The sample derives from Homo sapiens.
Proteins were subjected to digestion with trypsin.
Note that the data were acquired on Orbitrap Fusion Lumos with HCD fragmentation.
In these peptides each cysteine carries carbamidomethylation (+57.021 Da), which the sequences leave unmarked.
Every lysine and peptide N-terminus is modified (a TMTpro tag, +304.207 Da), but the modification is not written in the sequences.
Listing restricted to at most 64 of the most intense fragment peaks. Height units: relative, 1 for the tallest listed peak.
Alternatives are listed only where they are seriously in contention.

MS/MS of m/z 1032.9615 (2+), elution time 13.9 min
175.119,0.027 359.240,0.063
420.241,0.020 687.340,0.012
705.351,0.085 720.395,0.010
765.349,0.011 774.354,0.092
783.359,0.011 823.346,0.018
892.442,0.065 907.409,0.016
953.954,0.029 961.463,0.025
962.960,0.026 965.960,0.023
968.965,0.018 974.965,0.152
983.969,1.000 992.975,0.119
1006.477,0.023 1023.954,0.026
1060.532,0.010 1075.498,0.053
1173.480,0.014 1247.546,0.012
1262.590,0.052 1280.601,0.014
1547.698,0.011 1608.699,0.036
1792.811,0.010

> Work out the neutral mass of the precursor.
2063.908 Da, the result of (m/z minus 1.00728) times 2.

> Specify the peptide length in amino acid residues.
Its length is 17 residues.

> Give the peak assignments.
y1 +R (175.119), y3 +AL (359.240), y7 (705.351), y9 +SD (907.409), y10 +V (1006.477), y11 +S[+79.9663] (1173.480), y16 2+ (823.346), b1 +D (420.241), b4 +SGR (720.395), b6 +GD (892.442), y7-H2O (687.340), y11-H3PO4 (1075.498), y13-H3PO4 (1247.546), y16-H3PO4 (1547.698), y16-H3PO4 2+ (774.354), b7-H3PO4 (961.463), b8-H3PO4 (1060.532), b10-H3PO4 (1262.590), b14-H3PO4 (1608.699), b16-H3PO4 (1792.811), precursor-H3PO4 2+ (983.969), precursor-H2O 2+ (1023.954)

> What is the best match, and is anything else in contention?
DSGRGDS[+79.9663]VSDSGSDALR, 99%

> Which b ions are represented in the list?
b1, b4 and b6.

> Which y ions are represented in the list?
y1, y3, y7, y9, y10, y11 and y16.

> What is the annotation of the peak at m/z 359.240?
The m/z 359.240 peak is y3, meaning the last 3 residues (ALR), charge 1+.

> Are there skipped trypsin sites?
Count: 1. Location: after R4.